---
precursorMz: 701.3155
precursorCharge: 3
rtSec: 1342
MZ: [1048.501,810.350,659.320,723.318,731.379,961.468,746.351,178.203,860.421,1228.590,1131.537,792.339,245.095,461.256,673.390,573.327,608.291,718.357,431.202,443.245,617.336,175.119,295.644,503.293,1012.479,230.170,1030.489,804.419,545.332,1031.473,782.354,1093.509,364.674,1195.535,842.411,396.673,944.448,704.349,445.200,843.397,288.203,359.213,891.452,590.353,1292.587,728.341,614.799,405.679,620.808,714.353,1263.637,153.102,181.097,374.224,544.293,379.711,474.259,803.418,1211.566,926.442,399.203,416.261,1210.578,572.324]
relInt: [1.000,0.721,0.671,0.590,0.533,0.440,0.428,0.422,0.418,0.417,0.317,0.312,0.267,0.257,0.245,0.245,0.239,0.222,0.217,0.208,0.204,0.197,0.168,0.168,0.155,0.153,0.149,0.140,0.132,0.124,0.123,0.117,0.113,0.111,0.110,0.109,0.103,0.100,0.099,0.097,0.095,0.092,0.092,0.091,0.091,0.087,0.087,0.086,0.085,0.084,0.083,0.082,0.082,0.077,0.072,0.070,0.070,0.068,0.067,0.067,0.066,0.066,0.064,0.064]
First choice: (tmt)-SGSM(ox)DSPM(ox)STENNSQLR, probability 99%
Mods: a TMT 6/10/11-plex tag on the N-terminus, oxidation on M4 and oxidation on M8 | Chemical formula: C78[13C]4H137N24[15N]O35S2 | Monoisotopic mass: 2100.9255 Da | Explained intensity: 69% | Backbone bonds with an ion: 15 of 16 | Protein's organism: Mus musculus | Observed mass: 2100.925 Da
Fragment ions: y1 at 175.119 | whole tag at 230.170 | int PM(ox) at 245.095 | y2 at 288.203 | b2 at 374.224 | y3 at 416.261 | b3-H2O at 443.245 | b3 at 461.256 | y4 at 503.293 | b4-CH4SO at 544.293 | b4 at 608.291 | y5 at 617.336 | b5-CH4SO at 659.320 | y6-NH3 at 714.353 | b5 at 723.318 | y6 at 731.379 | b6-CH4SO at 746.351 | a6 at 782.354 | b6-H2O at 792.339 | b6 at 810.350 | y7-H2O at 842.411 | y7-NH3 at 843.397 | y7 at 860.421 | y8-NH3 at 944.448 | y8 at 961.468 | y9-H2O at 1030.489 | y9-NH3 at 1031.473 | y9 at 1048.501 | y10-CH4SO at 1131.537 | y10 at 1195.535 | y11-CH4SO at 1228.590 | y11 at 1292.587

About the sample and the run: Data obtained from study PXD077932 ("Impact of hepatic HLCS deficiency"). In terms of species, the sample is from Mus musculus. Sample conditions: run type: fraction series; material: liver; genotype: Hlcs floxed; time: 24 h fasted; tmt mix: eGFP-injected control and iCre-injected Hlcs liver knockout; fraction: 18. The protease used was trypsin. Acquisition details: instrument Orbitrap Fusion Lumos, fragmentation HCD.